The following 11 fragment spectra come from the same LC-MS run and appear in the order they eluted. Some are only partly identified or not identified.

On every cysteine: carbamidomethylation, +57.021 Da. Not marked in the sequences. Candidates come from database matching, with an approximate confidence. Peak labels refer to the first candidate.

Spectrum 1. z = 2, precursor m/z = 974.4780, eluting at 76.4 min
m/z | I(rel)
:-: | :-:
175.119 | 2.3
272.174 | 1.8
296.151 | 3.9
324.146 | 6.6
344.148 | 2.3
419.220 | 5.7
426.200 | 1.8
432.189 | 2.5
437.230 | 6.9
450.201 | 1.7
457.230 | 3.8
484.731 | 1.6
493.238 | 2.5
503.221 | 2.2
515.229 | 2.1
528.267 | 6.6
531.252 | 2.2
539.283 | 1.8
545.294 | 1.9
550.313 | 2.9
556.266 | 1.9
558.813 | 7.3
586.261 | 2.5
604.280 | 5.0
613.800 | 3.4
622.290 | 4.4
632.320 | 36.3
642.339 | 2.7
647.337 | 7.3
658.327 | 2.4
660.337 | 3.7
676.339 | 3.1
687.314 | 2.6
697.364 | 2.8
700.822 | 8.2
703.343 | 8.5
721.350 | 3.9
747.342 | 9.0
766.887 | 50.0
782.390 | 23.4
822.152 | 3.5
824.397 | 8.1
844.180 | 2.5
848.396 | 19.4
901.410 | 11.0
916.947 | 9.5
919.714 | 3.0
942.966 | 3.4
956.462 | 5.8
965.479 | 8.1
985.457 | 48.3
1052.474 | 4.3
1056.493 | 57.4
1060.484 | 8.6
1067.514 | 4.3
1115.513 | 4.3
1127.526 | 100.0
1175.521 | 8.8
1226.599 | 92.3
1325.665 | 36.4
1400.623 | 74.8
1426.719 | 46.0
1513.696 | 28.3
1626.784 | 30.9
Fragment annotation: 1127.526 (y10+); 1226.599 (y11+); 1056.493 (y9+); 985.457 (y8+); 1426.719 (y13+); 1325.665 (y12+); 632.320 (y5+); 848.396 (y7+); 747.342 (y6+); 703.343 (b8-H2O+); 528.267 (y4-NH3+); 604.280 (b7-H2O+); 622.290 (b7+); 721.350 (b8+); 613.800 (y11++); 658.327 (b14++); 175.119 (y1+); 503.221 (b6-H2O+); 545.294 (y4+)
Suggested sequence: ATSGGFTVVAAHTDSPCLR at M+1 (very high)
PTMs: only the fixed ones; Cleavages seen: 11 of 18; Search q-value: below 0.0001; Stretches of unproven order: A1-F6, P16-L18

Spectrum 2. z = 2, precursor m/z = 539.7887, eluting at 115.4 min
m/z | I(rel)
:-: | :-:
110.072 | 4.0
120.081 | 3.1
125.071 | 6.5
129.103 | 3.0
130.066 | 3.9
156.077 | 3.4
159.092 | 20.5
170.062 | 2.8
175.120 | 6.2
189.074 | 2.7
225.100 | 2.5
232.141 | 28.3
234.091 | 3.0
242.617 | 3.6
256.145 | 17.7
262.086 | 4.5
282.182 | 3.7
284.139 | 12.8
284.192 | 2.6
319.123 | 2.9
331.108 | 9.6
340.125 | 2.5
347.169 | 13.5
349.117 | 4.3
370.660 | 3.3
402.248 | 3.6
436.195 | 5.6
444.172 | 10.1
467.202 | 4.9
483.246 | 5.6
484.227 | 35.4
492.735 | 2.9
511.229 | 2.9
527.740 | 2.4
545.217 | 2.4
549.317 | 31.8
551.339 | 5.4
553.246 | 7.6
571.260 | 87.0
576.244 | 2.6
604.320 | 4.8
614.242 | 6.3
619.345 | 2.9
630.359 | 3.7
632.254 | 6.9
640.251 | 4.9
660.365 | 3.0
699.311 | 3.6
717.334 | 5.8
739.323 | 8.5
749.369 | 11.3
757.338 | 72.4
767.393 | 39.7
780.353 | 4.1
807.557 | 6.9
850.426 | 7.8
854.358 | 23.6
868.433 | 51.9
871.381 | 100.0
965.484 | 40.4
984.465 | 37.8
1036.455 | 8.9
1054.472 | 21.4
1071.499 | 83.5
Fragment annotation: 868.433 (y6+); 965.484 (y7+); 767.393 (y5+); 549.317 (y4+); 159.092 (imm(W)); 850.426 (y6-H2O+); 175.120 (y1+); 483.246 (y7++); 402.248 (y3+); 120.081 (imm(F))
Suggested sequence: IPTW[+31.9898]FLNR (high)
PTMs: dioxidation on W4; Cleavages seen: 6 of 7; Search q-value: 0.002; Stretches of unproven order: L6-N7

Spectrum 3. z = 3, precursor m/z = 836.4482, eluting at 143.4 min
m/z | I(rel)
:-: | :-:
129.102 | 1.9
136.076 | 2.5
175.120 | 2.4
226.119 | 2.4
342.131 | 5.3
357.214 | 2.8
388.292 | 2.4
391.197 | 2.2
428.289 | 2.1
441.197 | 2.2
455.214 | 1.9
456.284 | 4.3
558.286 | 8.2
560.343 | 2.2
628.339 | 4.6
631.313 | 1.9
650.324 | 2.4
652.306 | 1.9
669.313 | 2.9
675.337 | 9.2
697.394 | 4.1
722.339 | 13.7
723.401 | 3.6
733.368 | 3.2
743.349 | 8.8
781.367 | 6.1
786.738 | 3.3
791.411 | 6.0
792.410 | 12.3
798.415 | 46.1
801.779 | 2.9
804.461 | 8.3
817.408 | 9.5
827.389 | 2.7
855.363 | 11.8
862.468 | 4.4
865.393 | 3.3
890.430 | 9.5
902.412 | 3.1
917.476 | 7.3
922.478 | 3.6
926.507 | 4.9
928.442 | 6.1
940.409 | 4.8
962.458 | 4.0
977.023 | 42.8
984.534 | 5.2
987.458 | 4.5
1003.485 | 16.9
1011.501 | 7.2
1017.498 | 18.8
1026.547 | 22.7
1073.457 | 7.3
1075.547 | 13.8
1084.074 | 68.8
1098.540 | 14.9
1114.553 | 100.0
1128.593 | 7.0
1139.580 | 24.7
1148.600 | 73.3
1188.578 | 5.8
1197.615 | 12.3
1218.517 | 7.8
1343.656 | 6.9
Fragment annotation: 1148.600 (y20++); 1084.074 (y19++); 798.415 (y21+++); 977.023 (y17++); 1139.580 (y20-H2O++); 1026.547 (y18++); 1075.547 (y19-NH3++); 804.461 (y14++); 342.131 (int PED); 926.507 (y16++); 697.394 (y6+); 357.214 (int DLK); 388.292 (y3+); 560.343 (y5+); 441.197 (int PEDV); 455.214 (b4+); 129.102 (y1-H2O+)
Suggested sequence: LPEDVTEDSLRDVVLQHGDLKK at M+1 (high)
PTMs: none; Cleavages seen: 10 of 21; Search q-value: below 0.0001; Stretches of unproven order: E7-D8, S9-Q16, G18-D19, L20-K22

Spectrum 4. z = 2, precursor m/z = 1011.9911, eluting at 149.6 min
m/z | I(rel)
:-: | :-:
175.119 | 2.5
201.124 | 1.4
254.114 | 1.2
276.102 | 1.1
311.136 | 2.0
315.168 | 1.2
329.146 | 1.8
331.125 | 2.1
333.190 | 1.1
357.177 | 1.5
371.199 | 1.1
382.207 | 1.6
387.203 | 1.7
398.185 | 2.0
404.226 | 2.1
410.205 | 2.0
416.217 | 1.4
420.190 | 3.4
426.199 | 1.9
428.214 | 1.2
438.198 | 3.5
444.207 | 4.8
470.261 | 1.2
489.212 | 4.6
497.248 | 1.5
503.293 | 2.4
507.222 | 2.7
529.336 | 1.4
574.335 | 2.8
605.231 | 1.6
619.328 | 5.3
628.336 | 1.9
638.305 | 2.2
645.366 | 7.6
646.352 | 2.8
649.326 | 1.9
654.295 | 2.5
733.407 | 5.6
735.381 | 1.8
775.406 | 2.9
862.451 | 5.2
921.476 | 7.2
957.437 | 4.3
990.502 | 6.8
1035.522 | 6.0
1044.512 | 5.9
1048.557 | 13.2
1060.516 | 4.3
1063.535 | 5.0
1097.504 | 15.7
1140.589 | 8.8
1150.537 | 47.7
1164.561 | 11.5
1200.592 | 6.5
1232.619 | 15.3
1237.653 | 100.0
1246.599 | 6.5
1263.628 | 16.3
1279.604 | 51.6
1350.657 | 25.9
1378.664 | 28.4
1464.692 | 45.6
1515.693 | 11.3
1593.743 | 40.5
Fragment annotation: 1279.604 (y12+); 1593.743 (y15+); 1378.664 (y13+); 1164.561 (y11+); 645.366 (y7+); 921.476 (y9+); 1035.522 (y10+); 574.335 (y6+); 175.119 (y1+); 503.293 (y5+); 404.226 (y4+); 311.136 (b4-H2O+); 410.205 (b5-H2O+); 628.336 (y7-NH3+); 329.146 (b4+); 387.203 (y4-NH3+); 254.114 (b3-H2O+); 428.214 (b5+); 315.168 (int VSQ); 333.190 (y3+)
Suggested sequence: EAAGVSQVDENFEAAVASAR at M+2 (very high)
PTMs: none; Cleavages seen: 13 of 19; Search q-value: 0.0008; Stretches of unproven order: E1-G4, S6-Q7, F12-E13, S18-A19

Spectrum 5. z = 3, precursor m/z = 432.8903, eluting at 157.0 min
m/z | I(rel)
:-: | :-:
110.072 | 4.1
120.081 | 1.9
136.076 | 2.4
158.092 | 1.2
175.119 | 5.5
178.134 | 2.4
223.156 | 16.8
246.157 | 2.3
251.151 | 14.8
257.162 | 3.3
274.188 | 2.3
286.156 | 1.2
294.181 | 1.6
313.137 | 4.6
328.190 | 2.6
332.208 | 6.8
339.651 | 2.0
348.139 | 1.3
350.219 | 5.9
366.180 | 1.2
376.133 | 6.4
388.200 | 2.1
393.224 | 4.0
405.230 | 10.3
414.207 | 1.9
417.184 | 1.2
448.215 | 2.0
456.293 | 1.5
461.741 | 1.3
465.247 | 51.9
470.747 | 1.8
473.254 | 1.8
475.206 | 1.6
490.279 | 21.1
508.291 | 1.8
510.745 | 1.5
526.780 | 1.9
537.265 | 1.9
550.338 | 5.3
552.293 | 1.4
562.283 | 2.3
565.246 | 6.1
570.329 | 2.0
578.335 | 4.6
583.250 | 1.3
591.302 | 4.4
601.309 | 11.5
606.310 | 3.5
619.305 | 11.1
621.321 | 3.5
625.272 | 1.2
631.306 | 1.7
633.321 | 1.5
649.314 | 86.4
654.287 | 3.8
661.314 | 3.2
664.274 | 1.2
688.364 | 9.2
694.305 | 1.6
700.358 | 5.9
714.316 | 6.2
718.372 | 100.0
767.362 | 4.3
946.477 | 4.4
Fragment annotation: 490.279 (y4+); 714.316 (y6+); 175.119 (y1+); 313.137 (y5-H2O++); 393.224 (y3+); 246.157 (y2+); 414.207 (y7++); 120.081 (imm(F)); 470.747 (y8++); 473.254 (y4-NH3+); 461.741 (y8-H2O++); 625.272 (y5-H2O+); 158.092 (y1-NH3+)
Suggested sequence: LENILAEPFAR + an aluminium ion in place of three protons (+23.958 Da) (site open) (low)

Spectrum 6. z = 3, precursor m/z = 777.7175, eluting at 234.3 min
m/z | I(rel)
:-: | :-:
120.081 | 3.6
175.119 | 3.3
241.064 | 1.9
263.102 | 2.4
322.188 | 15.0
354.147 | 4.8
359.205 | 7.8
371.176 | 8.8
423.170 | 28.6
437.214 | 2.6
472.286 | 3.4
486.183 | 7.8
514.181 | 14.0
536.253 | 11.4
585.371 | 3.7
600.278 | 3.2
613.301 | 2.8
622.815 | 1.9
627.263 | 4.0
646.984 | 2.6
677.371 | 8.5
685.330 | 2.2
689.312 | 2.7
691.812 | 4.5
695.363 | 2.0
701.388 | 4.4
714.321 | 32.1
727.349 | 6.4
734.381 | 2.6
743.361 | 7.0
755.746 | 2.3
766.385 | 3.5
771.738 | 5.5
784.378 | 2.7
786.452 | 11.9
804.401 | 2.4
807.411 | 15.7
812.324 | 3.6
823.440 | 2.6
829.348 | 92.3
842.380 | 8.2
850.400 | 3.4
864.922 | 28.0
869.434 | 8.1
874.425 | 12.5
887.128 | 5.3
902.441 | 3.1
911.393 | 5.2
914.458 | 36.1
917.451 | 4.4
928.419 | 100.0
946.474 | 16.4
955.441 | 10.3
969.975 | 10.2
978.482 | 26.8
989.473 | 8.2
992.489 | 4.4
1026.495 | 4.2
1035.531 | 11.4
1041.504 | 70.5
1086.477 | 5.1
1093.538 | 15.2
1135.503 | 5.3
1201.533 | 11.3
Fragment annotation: 914.458 (y15++); 864.922 (y14++); 978.482 (y16++); 946.474 (y8+); 807.411 (y13++); 1093.538 (y9+); 786.452 (y7+); 969.975 (y16-NH3++); 359.205 (y3+); 743.361 (y12++); 1026.495 (b17-H2O++); 585.371 (y5+); 120.081 (imm(F)); 472.286 (y4+); 175.119 (y1+); 263.102 (b2+)
Suggested sequence: FDIQVDKIEQFCSNLLPSR and a sodium ion in place of a proton (+21.982 Da), position not fixed by the fragments (high)

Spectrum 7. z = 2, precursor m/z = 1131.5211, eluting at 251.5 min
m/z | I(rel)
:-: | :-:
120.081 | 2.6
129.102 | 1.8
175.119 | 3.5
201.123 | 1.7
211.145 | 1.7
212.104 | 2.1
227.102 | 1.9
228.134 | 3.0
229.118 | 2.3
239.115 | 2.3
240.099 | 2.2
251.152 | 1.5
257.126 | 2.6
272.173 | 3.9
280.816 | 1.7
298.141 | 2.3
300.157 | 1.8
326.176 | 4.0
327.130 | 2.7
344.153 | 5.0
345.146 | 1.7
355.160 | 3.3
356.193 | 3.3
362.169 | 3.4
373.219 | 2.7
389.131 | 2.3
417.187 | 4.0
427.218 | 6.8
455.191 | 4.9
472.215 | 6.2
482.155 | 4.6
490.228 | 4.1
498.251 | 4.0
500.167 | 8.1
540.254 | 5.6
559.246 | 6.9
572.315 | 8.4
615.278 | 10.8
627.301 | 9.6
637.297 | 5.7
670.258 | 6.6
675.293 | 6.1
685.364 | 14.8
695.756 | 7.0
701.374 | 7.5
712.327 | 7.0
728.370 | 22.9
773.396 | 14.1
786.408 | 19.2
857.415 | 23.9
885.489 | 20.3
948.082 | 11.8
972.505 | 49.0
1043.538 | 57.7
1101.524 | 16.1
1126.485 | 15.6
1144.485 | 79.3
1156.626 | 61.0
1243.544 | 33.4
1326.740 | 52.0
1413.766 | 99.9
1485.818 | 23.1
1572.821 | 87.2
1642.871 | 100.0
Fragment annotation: 1144.485 (b11+); 1243.544 (b12+); 857.415 (b8+); 728.370 (b7+); 1101.524 (y11-NH3+); 1126.485 (b11-H2O+); 615.278 (b6+); 427.218 (b4+); 472.215 (y5-H2O+); 540.254 (b5-H2O+); 344.153 (y4-H2O+); 490.228 (y5+); 362.169 (y4+); 356.193 (int VQQ); 300.157 (int GIE); 345.146 (y4-NH3+)
Suggested sequence: TPLDMGIEDGDVIDAMVQQTGG (high)
PTMs: none; Cleavages seen: 8 of 21; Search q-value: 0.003; Cleavage: one end was not made by the enzyme; Stretches of unproven order: T1-D4, M5-G6, D9-D11, I13-V17, Q19-G22

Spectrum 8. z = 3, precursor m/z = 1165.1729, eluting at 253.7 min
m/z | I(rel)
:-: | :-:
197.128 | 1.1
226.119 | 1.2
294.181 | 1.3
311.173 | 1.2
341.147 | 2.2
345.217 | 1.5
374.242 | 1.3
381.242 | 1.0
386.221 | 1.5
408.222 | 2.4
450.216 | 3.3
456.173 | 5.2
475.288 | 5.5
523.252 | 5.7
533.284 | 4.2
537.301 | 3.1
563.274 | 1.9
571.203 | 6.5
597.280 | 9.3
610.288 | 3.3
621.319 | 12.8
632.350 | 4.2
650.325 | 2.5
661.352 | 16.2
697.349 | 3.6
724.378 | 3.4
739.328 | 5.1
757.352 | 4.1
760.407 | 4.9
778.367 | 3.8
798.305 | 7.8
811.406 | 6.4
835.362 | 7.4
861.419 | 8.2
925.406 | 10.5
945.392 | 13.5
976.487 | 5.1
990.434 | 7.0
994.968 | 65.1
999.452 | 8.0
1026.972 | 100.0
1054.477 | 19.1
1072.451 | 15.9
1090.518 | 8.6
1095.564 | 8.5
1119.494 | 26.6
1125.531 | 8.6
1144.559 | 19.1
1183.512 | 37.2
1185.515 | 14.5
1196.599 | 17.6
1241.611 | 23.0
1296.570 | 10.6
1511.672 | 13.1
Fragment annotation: 1026.972 (y18++); 994.968 (y18-CH4SO++); 1183.512 (y10+); 1054.477 (y9+); 1296.570 (y11+); 925.406 (y8+); 597.280 (y5+); 861.419 (y8-CH4SO+); 798.305 (b8-H2O+); 571.203 (int PQDDD); 523.252 (int PPVND); 456.173 (int PQDD); 533.284 (y5-CH4SO+); 632.350 (y6-CH4SO+); 610.288 (int PPVNDS); 450.216 (y4+); 408.222 (int PPVN); 341.147 (int PQD); 294.181 (int PPV); 311.173 (int PVN)
Suggested sequence: SSPQDDDAFFAEEPPVNDSFLEENDVFAM[+15.9949]GR at M+2 (low)

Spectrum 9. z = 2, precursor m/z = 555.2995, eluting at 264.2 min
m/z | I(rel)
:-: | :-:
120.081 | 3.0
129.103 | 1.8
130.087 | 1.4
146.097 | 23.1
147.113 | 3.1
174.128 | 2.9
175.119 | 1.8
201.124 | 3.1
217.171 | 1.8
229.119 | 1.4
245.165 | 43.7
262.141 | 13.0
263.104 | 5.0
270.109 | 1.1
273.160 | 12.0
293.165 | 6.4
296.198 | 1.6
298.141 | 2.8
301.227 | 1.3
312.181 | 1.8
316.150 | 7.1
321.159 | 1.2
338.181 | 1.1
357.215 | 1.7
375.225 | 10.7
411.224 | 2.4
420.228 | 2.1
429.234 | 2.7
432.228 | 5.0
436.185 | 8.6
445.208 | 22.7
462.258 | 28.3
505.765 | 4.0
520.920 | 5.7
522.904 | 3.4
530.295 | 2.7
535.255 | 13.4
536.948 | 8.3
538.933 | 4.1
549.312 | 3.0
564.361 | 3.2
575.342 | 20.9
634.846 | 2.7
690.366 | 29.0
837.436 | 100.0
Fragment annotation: 837.436 (y7+); 245.165 (a2+); 690.366 (y6+); 462.258 (y4+); 575.342 (y5+); 535.255 (b4+); 262.141 (y2+); 273.160 (b2+); 375.225 (y3+); 316.150 (int DIS); 263.104 (int FD); 201.124 (int IS); 147.113 (y1+); 120.081 (imm(F)); 298.141 (int DIS-H2O); 429.234 (int DISI); 420.228 (b3+); 129.103 (y1-H2O+); 357.215 (y3-H2O+); 130.087 (y1-NH3+); 229.119 (int DI)
Suggested sequence: [+26.0157]-VFFDISIDK (moderate)

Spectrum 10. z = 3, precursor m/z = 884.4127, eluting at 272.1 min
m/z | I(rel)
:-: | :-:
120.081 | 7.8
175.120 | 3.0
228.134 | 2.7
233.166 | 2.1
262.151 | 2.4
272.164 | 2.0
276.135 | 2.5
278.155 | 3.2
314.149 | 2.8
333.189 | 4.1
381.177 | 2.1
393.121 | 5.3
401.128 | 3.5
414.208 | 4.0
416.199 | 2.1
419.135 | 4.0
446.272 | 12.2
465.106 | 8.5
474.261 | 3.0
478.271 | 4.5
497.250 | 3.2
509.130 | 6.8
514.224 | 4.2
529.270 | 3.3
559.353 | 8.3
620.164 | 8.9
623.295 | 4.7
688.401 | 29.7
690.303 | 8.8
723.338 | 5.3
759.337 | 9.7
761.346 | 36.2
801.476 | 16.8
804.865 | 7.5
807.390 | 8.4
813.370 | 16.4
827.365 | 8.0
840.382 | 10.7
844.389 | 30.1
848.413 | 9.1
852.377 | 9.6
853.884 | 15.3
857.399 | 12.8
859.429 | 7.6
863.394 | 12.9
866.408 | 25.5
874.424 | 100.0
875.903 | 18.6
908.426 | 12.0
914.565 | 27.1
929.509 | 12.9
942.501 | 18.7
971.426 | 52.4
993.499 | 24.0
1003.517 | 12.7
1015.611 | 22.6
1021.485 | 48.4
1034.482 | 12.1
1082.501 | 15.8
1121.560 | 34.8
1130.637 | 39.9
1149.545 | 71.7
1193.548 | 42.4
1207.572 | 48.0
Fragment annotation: none made
Suggested sequence: unassigned

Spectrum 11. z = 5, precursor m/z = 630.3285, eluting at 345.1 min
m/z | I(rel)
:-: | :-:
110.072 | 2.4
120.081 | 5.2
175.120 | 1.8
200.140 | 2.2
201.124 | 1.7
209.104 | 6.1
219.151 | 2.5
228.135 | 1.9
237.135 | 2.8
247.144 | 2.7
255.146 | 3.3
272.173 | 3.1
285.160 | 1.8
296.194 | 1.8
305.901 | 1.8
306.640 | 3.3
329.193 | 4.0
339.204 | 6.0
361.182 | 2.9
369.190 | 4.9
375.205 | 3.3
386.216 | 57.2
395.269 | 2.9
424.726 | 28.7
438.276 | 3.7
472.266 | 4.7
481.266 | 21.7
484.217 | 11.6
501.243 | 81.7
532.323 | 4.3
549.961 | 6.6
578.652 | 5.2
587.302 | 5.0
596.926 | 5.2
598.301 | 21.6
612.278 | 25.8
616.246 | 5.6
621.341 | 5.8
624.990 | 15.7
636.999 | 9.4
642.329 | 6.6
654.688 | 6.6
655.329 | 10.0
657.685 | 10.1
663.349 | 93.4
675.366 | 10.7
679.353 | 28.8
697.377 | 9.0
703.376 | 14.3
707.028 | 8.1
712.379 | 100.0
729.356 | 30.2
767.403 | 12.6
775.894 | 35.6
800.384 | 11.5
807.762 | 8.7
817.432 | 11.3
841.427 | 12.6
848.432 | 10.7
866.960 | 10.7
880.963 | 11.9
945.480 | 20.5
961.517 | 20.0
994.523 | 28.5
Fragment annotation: 712.379 (b18+++); 663.349 (b17+++); 501.243 (y5+); 386.216 (y4+); 775.894 (b13++); 729.356 (y7+); 424.726 (b7++); 994.523 (b17++); 612.278 (y6-H2O+); 481.266 (b8++); 598.301 (b5+); 961.517 (b8+); 767.403 (y21+++); 880.963 (b15++); 484.217 (y5-NH3+); 800.384 (y8+); 848.432 (b7+); 209.104 (b2+); 339.204 (int PIQ); 120.081 (imm(F)); 369.190 (y4-NH3+); 472.266 (b8-H2O++); 329.193 (y3+); 438.276 (int PIQV); 306.640 (y6-H2O++); 375.205 (int QVF); 255.146 (y2-NH3+); 272.173 (y2+); 247.144 (int VF); 219.151 (int VF-CO); 110.072 (imm(H)); 200.140 (int QV-CO); 228.135 (int QV); 175.120 (y1+)
Suggested sequence: HAFEIIHLMTDKNPIQVFVNAVEN[+0.9840]GGPR (very high)
PTMs: deamidation on N24; Cleavages seen: 15 of 27; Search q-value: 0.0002; Stretches of unproven order: H1-A2, F3-I5, I6-H7, M9-N13, P14-I15, Q16-V17, V19-N20, V22-E23

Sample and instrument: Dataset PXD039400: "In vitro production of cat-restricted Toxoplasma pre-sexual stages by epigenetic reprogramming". Species in the dataset: Homo sapiens and Toxoplasma gondii RH. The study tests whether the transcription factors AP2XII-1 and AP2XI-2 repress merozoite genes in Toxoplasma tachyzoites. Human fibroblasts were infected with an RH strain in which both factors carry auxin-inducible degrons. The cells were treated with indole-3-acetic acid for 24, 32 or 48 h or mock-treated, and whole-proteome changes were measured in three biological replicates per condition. Sample details: strain: RH AP2XII-1 mAID / AP2XI-2 mAID; material: infected human foreskin fibroblast cells; genotype: AP2XII-1 and AP2XI-2 conditional double knockdown (auxin-inducible degron); treatment: indole-3-acetic acid (AP2 depletion); time: 48 h; medium: DMEM with 10% fetal bovine serum. The peptides result from digestion with trypsin. Instrument for these spectra: Q Exactive HF.